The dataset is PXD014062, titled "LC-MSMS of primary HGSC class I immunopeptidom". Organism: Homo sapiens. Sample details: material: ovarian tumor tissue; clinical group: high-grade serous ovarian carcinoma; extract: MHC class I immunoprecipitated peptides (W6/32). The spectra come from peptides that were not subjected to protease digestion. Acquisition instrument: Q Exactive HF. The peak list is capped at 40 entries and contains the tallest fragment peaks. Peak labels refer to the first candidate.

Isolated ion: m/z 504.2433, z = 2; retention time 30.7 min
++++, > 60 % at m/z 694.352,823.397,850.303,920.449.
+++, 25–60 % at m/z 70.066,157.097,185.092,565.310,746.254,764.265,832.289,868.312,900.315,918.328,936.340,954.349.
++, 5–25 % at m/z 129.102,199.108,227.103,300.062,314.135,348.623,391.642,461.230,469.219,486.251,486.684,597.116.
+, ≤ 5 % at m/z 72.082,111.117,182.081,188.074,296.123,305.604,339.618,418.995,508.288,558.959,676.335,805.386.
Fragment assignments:
y1 +Y 182.081
y4 +ARV 508.288
y5 +G 565.310
y6 +E 694.352
y7 +E 823.397
y8 +P 920.449
b2 +SP 185.092
b3 +E 314.135
y6-H2O 676.335
y7-H2O 805.386
b3-H2O 296.123
a2 157.097
int PE-CO 199.108
int PE 227.103
P immonium 70.066
V immonium 72.082
Potential peptides:
#1 SPEEGARVY, 0.98
Formula: C43H66N12O16 | Precursor error: +0.1 ppm | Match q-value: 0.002 | Taxon: Homo sapiens